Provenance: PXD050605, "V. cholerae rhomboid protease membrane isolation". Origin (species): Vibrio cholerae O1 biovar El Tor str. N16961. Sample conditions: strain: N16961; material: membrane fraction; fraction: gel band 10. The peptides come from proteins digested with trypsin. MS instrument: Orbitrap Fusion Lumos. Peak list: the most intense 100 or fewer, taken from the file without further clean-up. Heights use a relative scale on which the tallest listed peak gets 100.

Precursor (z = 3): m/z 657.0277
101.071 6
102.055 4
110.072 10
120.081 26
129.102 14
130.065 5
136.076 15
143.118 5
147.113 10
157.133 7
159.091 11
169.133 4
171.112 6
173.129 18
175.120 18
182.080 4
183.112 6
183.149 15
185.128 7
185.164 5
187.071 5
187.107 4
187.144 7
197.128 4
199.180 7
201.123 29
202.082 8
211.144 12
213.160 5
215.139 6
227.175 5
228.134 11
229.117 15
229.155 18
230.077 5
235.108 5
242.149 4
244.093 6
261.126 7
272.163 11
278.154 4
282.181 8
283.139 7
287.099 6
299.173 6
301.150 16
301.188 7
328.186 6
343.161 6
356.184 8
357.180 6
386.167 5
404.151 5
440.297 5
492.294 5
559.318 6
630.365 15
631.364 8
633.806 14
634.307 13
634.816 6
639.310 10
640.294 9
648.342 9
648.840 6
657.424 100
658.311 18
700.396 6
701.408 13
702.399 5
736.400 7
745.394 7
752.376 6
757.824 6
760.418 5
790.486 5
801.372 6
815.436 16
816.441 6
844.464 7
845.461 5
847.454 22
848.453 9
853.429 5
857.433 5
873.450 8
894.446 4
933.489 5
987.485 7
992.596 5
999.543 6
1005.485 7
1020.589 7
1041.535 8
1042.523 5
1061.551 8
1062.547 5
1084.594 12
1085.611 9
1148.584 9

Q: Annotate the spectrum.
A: 175.12 [y(1)], 559.32 [y(5)], 630.37 [y(6)], 815.44 [y(8)], 999.54 [y(10)], 201.12 [b(2)], 272.16 [b(3)], 857.43 [b(8)], 183.11 [b(2)-H2O], 173.13 [a(2)], 101.07 [Q immonium], 102.06 [E immonium], 631.36 [y(6) isotope], 816.44 [y(8) isotope]

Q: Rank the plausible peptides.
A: SIAEQTNLLALNAAIEAAR
Conf.: near certain, 99%

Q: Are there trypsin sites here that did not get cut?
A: No missed sites.

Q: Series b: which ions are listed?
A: b2, b3 and b8.

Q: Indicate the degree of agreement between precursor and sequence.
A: Theoretical m/z 657.0286; mass error -1.4 ppm.